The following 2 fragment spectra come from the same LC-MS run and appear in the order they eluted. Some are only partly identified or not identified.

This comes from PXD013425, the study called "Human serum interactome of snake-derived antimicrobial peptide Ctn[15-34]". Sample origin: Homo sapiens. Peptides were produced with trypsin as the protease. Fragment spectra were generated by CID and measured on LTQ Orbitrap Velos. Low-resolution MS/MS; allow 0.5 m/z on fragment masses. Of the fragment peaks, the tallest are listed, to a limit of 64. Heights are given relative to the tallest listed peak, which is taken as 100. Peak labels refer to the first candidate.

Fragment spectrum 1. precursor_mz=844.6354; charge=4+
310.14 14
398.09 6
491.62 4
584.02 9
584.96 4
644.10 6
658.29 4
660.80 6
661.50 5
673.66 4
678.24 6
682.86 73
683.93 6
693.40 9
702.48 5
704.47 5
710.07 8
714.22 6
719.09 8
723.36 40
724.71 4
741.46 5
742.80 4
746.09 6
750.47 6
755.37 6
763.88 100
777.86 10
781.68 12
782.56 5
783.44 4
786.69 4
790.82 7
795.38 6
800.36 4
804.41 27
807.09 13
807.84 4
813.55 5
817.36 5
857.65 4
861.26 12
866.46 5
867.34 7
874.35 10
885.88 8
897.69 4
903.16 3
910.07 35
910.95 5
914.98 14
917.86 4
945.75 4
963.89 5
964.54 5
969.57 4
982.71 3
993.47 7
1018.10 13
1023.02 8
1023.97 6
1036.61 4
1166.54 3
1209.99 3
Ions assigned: none
ID: none found

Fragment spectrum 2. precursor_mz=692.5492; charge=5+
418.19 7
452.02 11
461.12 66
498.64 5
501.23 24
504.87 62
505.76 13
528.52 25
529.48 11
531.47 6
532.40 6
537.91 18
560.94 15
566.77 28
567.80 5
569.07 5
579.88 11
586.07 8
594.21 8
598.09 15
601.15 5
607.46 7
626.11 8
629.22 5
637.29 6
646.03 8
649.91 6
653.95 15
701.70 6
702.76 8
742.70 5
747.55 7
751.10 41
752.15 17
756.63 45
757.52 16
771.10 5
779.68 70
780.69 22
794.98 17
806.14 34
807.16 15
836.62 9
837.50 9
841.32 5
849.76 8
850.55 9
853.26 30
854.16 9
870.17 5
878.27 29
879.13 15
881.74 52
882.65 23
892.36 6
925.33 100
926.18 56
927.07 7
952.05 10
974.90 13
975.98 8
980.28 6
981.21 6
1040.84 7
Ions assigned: b15(3+) = 566.77 | b10(2+) = 598.09 | y5 = 607.46 | y10(2+) = 646.03 | b18(3+) = 653.95 | y12(2+) = 751.10 | b13(2+) or b6 = 756.63 | y13(2+) = 779.68 | b14(2+) = 806.14 | b15(2+) = 849.76 | y7 = 850.55 | y14(2+) or b7-18 = 853.26 | b16(2+) = 878.27 | y15(2+) = 881.74 | y16(2+) = 925.33 | y17(2+) = 974.90
ID: ITC(cam)RKPDVSHGEMVSGFGPIYNYKDTIVFK [high, 99%]
Intensity explained: 44% | Source protein: C4b-binding protein alpha chain (C4BPA, P04003) | Residues the ladder does not order: I1-H10, G11-M13, P19-I20, Y21-Y23, K24-D25, T26-K30